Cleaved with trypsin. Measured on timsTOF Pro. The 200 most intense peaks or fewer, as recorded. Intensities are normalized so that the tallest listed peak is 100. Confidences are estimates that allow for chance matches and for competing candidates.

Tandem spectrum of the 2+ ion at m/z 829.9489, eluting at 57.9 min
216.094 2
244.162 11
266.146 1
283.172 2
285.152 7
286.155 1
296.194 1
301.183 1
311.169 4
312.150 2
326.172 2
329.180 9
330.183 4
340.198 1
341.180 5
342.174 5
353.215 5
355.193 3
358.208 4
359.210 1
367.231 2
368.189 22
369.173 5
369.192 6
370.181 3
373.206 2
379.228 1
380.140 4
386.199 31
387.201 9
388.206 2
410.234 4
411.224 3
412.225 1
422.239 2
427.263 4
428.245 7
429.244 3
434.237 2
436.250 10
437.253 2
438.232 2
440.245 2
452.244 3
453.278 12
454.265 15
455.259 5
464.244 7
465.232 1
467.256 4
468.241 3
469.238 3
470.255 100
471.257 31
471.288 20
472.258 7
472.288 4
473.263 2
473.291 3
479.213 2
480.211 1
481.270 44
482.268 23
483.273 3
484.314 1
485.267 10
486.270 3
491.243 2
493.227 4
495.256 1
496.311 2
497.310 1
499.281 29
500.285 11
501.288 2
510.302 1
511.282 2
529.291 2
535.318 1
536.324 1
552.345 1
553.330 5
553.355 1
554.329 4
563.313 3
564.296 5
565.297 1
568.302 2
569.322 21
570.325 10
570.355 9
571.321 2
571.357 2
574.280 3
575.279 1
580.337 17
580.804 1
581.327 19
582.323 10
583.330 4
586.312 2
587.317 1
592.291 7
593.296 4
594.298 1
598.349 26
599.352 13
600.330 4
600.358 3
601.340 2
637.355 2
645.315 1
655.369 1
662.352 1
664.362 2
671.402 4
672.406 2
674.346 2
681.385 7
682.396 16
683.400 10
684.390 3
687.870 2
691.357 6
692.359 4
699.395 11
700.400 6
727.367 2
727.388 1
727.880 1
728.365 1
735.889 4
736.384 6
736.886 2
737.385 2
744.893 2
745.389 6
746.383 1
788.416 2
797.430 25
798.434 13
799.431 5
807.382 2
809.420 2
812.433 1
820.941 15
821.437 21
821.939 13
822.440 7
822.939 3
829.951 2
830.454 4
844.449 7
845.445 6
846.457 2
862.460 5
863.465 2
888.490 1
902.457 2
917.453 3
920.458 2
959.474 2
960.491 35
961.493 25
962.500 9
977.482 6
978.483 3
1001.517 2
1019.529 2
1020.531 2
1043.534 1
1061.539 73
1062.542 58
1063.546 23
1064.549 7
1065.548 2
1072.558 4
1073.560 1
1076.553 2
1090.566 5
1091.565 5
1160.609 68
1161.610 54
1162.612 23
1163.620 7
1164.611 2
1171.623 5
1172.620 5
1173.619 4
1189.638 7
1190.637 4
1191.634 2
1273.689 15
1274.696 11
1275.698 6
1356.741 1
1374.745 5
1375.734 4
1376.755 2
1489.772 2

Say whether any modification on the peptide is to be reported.
No modification to report.

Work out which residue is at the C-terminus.
K, lysine.

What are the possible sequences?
{"GINTLVTYDLVPEPK": "very high"}

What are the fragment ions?
216.094 = NT internal, 244.162 = y2, 285.152 = b3, 286.155 = b3 iso1, 311.169 = INT-H2O internal, 329.180 = INT internal, 330.183 = INT internal iso1, 355.193 = y3-H2O, 368.189 = b4-H2O, 369.173 = b4-NH3, 369.192 = b4-H2O iso1, 373.206 = y3, 380.140 = TYD internal, 386.199 = b4, 387.201 = b4 iso1, 388.206 = b4 iso2, 428.245 = NTLV internal, 452.244 = y4-H2O, 470.255 = y4, 471.257 = y4 iso1, 471.288 = a5, 472.258 = y4 iso2, 472.288 = a5 iso1, 473.263 = y4 iso3, 481.270 = b5-H2O, 491.243 = YDLV internal, 493.227 = TYDL internal, 499.281 = b5, 500.285 = b5 iso1, 501.288 = b5 iso2, 569.322 = y5, 570.325 = y5 iso1, 570.355 = a6, 571.357 = a6 iso1, 580.337 = b6-H2O, 580.804 = y10^2+, 581.327 = b6-NH3, 598.349 = b6, 599.352 = b6 iso1, 600.358 = b6 iso2, 637.355 = y11^2+, 671.402 = a7, 672.406 = a7 iso1, 681.385 = b7-H2O, 687.870 = y12^2+, 699.395 = b7, 700.400 = b7 iso1, 735.889 = y13-H2O^2+, 736.384 = y13-NH3^2+, 736.886 = y13-NH3^2+ iso1, 737.385 = y13-NH3^2+ iso2, 744.893 = y13^2+, 797.430 = y7, 798.434 = y7 iso1, 799.431 = y7 iso2, 820.941 = prec-H2O^2+, 821.437 = prec-NH3^2+, 821.939 = prec-NH3^2+ iso1, 822.440 = prec-NH3^2+ iso2, 822.939 = prec-NH3^2+ iso3, 844.449 = b8-H2O, 845.445 = b8-H2O iso1, 862.460 = b8, 863.465 = b8 iso1, 959.474 = b9-H2O, 960.491 = y8, 961.493 = y8 iso1, 962.500 = y8 iso2, 977.482 = b9, 978.483 = b9 iso1, 1043.534 = y9-H2O, 1061.539 = y9, 1062.542 = y9 iso1, 1063.546 = y9 iso2, 1064.549 = y9 iso3, 1072.558 = b10-H2O, 1073.560 = b10-H2O iso1, 1090.566 = b10, 1091.565 = b10 iso1, 1160.609 = y10, 1161.610 = y10 iso1, 1162.612 = y10 iso2, 1163.620 = y10 iso3, 1171.623 = b11-H2O, 1172.620 = b11-H2O iso1, 1173.619 = b11-H2O iso2, 1189.638 = b11, 1190.637 = b11 iso1, 1191.634 = b11 iso2, 1273.689 = y11, 1274.696 = y11 iso1, 1275.698 = y11 iso2, 1374.745 = y12